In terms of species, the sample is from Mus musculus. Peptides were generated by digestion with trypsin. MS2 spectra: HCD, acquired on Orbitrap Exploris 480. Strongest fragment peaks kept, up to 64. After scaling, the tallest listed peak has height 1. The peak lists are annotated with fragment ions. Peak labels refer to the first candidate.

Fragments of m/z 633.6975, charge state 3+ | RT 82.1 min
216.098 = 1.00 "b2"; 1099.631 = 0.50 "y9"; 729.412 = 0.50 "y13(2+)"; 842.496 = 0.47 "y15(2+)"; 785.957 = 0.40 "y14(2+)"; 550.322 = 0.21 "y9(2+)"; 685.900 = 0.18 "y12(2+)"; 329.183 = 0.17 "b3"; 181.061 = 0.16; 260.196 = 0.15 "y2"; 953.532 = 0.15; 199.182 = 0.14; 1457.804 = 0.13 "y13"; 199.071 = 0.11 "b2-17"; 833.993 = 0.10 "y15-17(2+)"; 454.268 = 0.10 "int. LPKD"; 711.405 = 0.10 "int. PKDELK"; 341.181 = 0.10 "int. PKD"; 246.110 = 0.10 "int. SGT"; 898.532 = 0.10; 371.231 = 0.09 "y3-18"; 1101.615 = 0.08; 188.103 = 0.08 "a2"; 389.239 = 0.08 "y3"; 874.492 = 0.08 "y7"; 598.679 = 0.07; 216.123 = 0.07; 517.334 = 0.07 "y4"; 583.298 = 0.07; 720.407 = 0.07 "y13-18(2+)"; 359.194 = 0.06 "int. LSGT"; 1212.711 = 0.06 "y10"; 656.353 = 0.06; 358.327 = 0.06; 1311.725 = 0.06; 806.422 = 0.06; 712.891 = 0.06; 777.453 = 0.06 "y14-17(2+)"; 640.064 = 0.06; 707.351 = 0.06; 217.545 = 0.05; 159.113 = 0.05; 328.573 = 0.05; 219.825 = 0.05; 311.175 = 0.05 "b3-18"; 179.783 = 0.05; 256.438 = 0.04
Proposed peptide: SQLLSGTLPKDELKELK, almost certain
Modified residues: none; Calculated mass: 1898.0724 Da; Precursor mass error: -0.9 ppm; Intensity explained: 76%; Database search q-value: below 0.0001; Organism: Mus musculus; Observed mass: 1898.071 Da; Residues the ladder does not order: S1-Q2, G6-T7, P9-K10, D11-L13, L16-K17